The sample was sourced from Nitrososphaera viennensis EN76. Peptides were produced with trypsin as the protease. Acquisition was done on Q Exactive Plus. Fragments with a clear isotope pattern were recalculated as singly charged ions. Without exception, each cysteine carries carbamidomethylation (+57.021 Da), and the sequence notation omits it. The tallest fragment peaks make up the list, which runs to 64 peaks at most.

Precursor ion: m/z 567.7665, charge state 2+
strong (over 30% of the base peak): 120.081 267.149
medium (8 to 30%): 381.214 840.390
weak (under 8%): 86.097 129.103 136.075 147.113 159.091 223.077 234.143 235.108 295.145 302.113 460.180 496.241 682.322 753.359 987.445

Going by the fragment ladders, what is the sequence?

The 2+ precursor ion, m/z 567.7665, has neutral mass 1133.518 Da.

y-ion ladder, read starting at the C-terminus, from H2O plus a proton (19.018):
y1 147.113: +128.095 = K
y2 234.143: +87.030 = S
y3 381.214: +147.071 = F
y4 496.241: +115.027 = D
y5 682.322: +186.081 = W
y6 753.359: +71.037 = A
y7 840.390: +87.031 = S
From the final y ion to the full peptide (MH+): 294.14 = tentatively F + F

Combined: [294.14 Da]SAWDFSK. These steps give only the mass of each gap.

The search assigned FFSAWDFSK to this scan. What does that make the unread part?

294.14 Da is FF, whose residues add up to 294.137.
Whole peptide: calculated 1133.518 Da, measured 1133.518.

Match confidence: 99%
Annotation: 120.081 [imm F], 267.149 [a2], 840.390 [y7], 381.214 [y3], 496.241 [y4], 753.359 [y6], 295.145 [b2], 302.113 [int(WD)], 159.091 [imm W], 682.322 [y5], 129.103 [y1-H2O], 234.143 [y2], 235.108 [int(FS)], 147.113 [y1], 460.180 [int(SAWD)]